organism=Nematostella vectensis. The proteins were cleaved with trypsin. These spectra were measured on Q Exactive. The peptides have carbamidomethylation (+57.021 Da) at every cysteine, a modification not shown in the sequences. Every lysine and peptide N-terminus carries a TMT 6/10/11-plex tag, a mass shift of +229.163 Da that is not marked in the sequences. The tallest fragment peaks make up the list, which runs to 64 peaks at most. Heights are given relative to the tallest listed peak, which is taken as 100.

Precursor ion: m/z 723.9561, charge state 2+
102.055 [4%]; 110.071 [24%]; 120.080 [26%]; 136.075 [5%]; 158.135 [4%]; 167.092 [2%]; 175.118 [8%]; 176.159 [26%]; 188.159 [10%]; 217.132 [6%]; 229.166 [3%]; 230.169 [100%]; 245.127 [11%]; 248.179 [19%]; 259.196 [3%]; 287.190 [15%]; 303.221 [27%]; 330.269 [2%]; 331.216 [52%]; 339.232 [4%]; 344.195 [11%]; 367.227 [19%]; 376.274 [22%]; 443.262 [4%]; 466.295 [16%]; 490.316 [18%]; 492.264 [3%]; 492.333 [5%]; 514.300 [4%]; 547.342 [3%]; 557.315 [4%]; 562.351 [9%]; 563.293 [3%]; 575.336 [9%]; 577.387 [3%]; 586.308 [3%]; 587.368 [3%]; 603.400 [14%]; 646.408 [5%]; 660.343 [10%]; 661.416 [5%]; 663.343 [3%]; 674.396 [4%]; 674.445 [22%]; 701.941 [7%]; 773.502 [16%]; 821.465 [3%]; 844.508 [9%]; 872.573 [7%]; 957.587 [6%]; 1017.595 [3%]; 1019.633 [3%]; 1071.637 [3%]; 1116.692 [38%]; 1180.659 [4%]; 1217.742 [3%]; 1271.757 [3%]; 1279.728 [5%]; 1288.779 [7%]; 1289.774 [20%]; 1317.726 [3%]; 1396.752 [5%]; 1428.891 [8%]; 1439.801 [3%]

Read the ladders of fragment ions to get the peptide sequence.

Precursor record: m/z 723.9561 | charge 2+ | neutral mass 1445.898 Da.

y ladder as read from the C-terminus, with water plus a proton (19.018) as the base:
y1 376.274: +357.256 = K(+229.16)
y2 490.316: +114.042 = N
y3 603.400: +113.084 = L/I
y5 773.502: +170.102 = possibly A + V, or G + L/I (order not shown)
y6 872.573: +99.071 = V
y7 1019.633: +147.060 = F
y8 1116.692: +97.059 = P
Step from the final y ion to the whole peptide (MH+): 330.21 = T with the terminal +229.16

For the b series, read from the N-terminus and start from a proton (1.007):
b1 331.216: +330.209 = T with the terminal +229.16
b3 575.336: +244.120 = possibly F + P, or L/I + M (order not shown)
b ion 844.508: +269.172 = possibly L/I + R (order not shown)
b ion 957.587: +113.079 = L/I
b ion 1071.637: +114.050 = N
What remains between the final b ion and the whole peptide (MH+, less water)? 357.26 = K(+229.16)

These singly charged ions give only part of the sequence: TPFV(170.102 Da)LNK. Each L may be isoleucine.

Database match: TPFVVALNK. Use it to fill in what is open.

Gap 170.102 -> VA (170.106)
Whole peptide: calculated 1445.901 Da, measured 1445.898.

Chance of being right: 99%
Matched peaks:
ion	m/z
y1	376.274
y2	490.316
y3	603.400
y5	773.502
y6	872.573
y7	1019.633
y8	1116.692
b1	331.216
b3	575.336
b6	844.508
b7	957.587
b8	1071.637
a1	303.221
a3	547.342
internal PFV	344.195
internal PFVV	443.262
internal PFVVA	514.300
imm F	120.080
tag ion	230.169